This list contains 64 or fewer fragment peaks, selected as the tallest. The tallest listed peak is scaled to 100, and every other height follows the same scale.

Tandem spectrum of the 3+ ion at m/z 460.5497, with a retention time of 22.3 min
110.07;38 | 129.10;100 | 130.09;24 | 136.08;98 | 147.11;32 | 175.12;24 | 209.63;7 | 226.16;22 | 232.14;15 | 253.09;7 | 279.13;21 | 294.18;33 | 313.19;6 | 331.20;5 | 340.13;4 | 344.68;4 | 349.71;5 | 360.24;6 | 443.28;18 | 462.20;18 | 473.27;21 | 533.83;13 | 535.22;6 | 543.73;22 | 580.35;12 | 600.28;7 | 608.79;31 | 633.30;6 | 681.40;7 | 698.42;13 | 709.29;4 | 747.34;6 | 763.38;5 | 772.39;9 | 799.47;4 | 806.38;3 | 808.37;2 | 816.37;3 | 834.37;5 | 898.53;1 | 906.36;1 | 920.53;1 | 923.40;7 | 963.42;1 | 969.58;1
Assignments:
  147.11 y1
  294.18 y2
  963.42 y8
  608.79 y10²⁺
  633.30 b5
  747.34 b6
  834.37 b7
  543.73 b9²⁺
  129.10 y1-H2O
  130.09 y1-NH3
  600.28 y10-NH3²⁺
  816.37 b7-H2O
  535.22 b9-NH3²⁺
  806.38 a7
  253.09 int(HD)
  340.13 int(SHD)
  110.07 immonium H
  136.08 immonium Y
Sequences that fit:
1. YPRSENSHDFK (confidence 0.99)
Elemental formula: C60H86N18O20; Theoretical neutral mass: 1378.6266 Da; Precursor error: +0.5 ppm; Matched intensity: 63%; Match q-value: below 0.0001; Species: Mus musculus; Order taken from the database: P2-R3, S4-E5, H8-D9
Apparently also in the isolation window: SPKPAVTPKPSAAK [z=3] - b3 313.19, y5 473.27, b6 580.35, b7 681.40, y7 698.42, y8 799.47, y9 898.53, y10 969.58

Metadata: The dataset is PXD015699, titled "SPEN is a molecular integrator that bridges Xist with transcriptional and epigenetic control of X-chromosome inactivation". Organism: Mus musculus. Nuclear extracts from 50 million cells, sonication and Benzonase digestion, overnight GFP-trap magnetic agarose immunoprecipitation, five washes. Sample conditions: material: nuclear extract; extract: GFP-trap immunoprecipitate. Enzymatic digestion was performed using trypsin. The mass spectrometer used was Q Exactive HF-X, with HCD as the fragmentation method.